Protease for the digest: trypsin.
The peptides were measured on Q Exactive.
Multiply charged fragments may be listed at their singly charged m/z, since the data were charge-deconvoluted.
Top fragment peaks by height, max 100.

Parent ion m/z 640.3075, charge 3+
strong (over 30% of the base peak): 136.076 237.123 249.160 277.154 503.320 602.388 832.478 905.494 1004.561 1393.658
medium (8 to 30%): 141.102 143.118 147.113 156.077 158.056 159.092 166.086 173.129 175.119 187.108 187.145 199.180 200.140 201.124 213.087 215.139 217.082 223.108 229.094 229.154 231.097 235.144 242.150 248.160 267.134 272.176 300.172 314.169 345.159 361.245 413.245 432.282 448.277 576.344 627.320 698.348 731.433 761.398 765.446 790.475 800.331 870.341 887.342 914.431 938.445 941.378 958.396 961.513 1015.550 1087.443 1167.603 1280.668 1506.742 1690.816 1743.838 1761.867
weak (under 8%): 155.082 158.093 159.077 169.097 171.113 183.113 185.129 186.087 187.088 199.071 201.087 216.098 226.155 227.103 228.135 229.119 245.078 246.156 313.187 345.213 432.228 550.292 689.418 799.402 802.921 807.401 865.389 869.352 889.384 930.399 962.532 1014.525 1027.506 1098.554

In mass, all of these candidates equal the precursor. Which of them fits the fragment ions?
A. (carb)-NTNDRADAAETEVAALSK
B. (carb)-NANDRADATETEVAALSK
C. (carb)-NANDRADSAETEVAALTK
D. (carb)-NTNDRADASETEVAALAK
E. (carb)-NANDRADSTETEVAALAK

(carb)-NANDRADSAETEVAALTK, labeled C.

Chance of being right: 85%
Labelled peaks: 147.113: y1+ | 158.056: b1+ | 229.094: b2+ | 242.150: int VAA | 248.160: y2+ | 361.245: y3+ | 432.282: y4+ | 503.320: y5+ | 602.388: y6+ | 731.433: y7+ | 800.331: b7+ | 832.478: y8+ | 869.352: b8-H2O+ | 870.341: b8-NH3+ | 930.399: a9+ | 941.378: b9-NH3+ | 958.396: b9+ | 961.513: y9+ | 1087.443: b10+ | 1690.816: y16+ | 1743.838: y17-H2O+ | 1761.867: y17+